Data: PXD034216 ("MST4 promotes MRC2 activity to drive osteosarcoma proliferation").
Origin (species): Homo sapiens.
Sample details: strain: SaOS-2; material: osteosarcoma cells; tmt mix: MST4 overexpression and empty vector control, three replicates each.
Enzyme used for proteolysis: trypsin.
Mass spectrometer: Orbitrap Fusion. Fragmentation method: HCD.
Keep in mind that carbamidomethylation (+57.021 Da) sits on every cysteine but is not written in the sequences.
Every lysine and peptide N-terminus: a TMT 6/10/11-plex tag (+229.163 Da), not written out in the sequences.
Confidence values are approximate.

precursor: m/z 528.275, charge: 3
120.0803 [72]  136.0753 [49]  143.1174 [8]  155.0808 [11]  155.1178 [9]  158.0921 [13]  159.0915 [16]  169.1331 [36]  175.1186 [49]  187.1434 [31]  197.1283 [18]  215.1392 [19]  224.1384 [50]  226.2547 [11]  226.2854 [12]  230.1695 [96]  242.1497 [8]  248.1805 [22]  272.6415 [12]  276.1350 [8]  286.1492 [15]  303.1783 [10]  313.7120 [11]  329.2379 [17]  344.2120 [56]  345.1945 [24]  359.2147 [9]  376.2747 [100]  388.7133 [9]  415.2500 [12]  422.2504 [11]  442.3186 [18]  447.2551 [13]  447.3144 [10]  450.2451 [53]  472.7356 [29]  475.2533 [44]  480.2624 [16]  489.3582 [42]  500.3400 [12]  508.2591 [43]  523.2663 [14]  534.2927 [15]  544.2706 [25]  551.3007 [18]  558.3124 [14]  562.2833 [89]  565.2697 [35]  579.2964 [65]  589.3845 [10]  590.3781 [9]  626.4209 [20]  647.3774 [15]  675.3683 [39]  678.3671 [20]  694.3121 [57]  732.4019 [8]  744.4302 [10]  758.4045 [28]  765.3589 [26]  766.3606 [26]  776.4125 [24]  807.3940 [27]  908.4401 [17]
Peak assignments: 120.08: Imm-F, 158.09: y1-NH3, 175.12: y1, 230.17: cleaved tag, 286.15: y2-NH3, 303.18: y2, 344.21: b1, 447.26: a2, 450.25: y3, 475.25: b2, 534.29: a3, 544.27: b3-H2O, 562.28: b3, 565.27: y4, 675.37: b4, 694.31: y5, 758.40: b5-H2O, 776.41: b5, 807.39: y6, 908.44: y7
Leading candidate: NMSLTLEDFQR - almost certain
Elemental formula: C65[13C]4H112N17[15N]O22S
Theoretical neutral mass: 1581.8024 Da
Share of listed intensity explained: 45%
Bond coverage: 10 of 10
Source protein: Ankyrin repeat domain-containing protein 50 (ANKRD50, Q9ULJ7)
Position in protein: 377-387
Taxon: Homo sapiens
Neutral mass: 1581.803 Da